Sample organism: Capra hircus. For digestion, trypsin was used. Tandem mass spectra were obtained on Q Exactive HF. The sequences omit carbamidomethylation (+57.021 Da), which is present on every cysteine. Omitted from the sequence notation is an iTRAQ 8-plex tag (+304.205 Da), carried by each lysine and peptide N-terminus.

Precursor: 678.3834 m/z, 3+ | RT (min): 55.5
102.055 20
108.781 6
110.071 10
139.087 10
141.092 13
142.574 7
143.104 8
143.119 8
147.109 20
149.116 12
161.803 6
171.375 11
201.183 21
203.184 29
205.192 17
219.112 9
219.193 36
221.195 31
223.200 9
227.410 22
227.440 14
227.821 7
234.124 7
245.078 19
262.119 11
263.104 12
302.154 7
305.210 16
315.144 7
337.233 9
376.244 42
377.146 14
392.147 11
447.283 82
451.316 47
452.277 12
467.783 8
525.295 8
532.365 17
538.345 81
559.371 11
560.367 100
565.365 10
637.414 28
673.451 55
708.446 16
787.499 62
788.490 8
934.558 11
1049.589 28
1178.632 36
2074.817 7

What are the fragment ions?
- 102.055: imm E
- 219.112: internal FA
- 305.210: tag ion
- 376.244: b1
- 377.146: internal NFD
- 447.283: b2
- 451.316: y1
- 532.365: a3
- 538.345: y2
- 560.367: b3
- 637.414: y3
- 673.451: b4
- 708.446: y4
- 787.499: b5
- 934.558: b6
- 1049.589: b7
- 1178.632: b8

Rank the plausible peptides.
AALLNFDEFAVSK
Probability: 99%

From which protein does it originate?
FH1/FH2 domain-containing protein 1 (A0A8C2R173), residues 752 to 764; the same sequence is also encoded elsewhere (other genes: 4).

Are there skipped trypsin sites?
No site was missed.

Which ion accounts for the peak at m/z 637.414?
Assignment for m/z 637.414: y3, i.e. the last 3 residues (VSK), charge 1+.